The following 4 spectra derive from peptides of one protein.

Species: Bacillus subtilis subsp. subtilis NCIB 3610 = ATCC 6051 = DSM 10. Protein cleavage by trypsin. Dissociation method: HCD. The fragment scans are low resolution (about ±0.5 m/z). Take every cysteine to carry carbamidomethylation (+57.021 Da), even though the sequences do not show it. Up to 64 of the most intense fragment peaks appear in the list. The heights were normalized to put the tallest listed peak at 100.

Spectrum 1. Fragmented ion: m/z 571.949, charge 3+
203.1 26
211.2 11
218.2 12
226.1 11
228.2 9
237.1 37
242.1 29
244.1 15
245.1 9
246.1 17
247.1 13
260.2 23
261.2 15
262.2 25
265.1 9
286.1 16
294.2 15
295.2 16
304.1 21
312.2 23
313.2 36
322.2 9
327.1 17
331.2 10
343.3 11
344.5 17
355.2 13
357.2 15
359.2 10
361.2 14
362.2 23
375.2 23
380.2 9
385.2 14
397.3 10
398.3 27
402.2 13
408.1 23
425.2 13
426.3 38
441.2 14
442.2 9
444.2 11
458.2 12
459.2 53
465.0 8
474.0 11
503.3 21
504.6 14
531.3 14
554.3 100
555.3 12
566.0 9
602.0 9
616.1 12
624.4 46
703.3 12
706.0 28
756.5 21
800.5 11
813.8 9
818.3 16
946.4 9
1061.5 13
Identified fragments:
203.1	b2
244.1	y2-H2O
262.2	y2
286.1	b3-H2O
304.1	b3
357.2	y3-H2O
375.2	y3
474.0	y8^2
503.3	y4
531.3	y9^2
566.0	precursor-H2O^3
624.4	y10^2
703.3	y6
706.0	y11^2
756.5	y12^2
813.8	y13^2
818.3	y7
946.4	y8
1061.5	y9
Peptide call: SDTYWDKDTVKLDK - firm

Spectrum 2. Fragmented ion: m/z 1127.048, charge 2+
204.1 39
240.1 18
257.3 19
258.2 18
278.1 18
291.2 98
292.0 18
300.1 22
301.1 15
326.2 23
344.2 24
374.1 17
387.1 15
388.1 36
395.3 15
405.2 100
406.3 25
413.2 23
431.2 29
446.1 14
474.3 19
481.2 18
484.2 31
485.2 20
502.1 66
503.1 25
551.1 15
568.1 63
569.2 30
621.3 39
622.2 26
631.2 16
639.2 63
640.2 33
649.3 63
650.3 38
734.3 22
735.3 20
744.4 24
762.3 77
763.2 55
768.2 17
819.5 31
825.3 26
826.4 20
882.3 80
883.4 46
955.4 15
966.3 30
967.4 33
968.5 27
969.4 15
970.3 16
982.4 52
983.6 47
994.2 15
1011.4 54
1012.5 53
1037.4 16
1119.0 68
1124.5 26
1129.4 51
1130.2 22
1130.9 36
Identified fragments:
204.1	y2
240.1	b3-NH3
291.2	y3
344.2	b4
387.1	y4-H2O
405.2	y4
406.3	y4 13C
413.2	b5-H2O
431.2	b5
484.2	b6-H2O
502.1	b6
503.1	b6 13C
551.1	y5-NH3
568.1	y5
569.2	y5 13C
631.2	b7-H2O
639.2	y6
640.2	y6 13C
649.3	b7
734.3	a8
744.4	b8-H2O
762.3	b8
768.2	y7
825.3	y8
882.3	y9
883.4	y9 13C
955.4	y18^2
982.4	b10
1011.4	y10
1124.5	y11
1129.4	b11
Peptide call: KGASSAFLGYFIEGGEAYNSGK - firm

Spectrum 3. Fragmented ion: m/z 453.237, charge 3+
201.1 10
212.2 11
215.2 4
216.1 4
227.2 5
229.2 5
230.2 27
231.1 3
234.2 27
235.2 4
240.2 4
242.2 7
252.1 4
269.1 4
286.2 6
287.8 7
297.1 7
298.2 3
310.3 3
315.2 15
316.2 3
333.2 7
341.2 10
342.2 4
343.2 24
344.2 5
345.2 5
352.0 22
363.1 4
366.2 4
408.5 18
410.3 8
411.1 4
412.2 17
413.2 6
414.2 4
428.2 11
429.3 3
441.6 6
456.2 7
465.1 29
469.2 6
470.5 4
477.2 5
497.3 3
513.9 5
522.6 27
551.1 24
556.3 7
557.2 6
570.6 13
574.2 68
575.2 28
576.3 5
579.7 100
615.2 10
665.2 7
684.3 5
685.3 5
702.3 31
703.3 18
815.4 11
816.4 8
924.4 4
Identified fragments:
201.1	b2
230.2	a3
234.2	y2
297.1	b4-H2O
315.2	b4
352.0	y6^2
363.1	y3
408.5	y7^2
412.2	b5-H2O
413.2	b5-H2O 13C
465.1	y8^2
477.2	y4
522.6	y9^2
551.1	y10^2
556.3	y5-H2O
574.2	y5
575.2	y5 13C
579.7	y11^2
615.2	y12^2
702.3	y6
703.3	y6 13C
815.4	y7
Peptide call: EAGGDLIKPNESK - firm

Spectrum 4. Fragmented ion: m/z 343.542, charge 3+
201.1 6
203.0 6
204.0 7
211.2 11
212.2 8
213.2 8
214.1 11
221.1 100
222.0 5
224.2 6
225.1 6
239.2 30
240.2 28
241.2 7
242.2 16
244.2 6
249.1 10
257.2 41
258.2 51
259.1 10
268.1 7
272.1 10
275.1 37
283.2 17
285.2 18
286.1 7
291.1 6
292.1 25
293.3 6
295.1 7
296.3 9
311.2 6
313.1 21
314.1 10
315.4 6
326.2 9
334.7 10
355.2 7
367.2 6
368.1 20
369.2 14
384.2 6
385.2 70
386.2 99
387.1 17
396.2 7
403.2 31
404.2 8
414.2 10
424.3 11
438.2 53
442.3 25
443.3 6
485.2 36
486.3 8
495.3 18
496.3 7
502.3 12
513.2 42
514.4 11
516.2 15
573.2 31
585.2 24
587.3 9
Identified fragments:
214.1	a2
242.2	b2
257.2	b5^2 or y2-H2O
275.1	y2
313.1	b3
403.2	y3
404.2	y3 13C
513.2	b5
514.4	b5 13C
516.2	y4
587.3	y5
Peptide call: KIAEAIQQK - firm

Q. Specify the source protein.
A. Dipeptide-binding protein DppE (dppE, P26906).

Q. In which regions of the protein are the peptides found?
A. KGASSAFLGYFIEGGEAYNSGK (137-158), SDTYWDKDTVKLDK (237-250), EAGGDLIKPNESK (358-370), KIAEAIQQK (402-410).

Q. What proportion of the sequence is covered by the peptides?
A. 58 of its 543 residues (11%).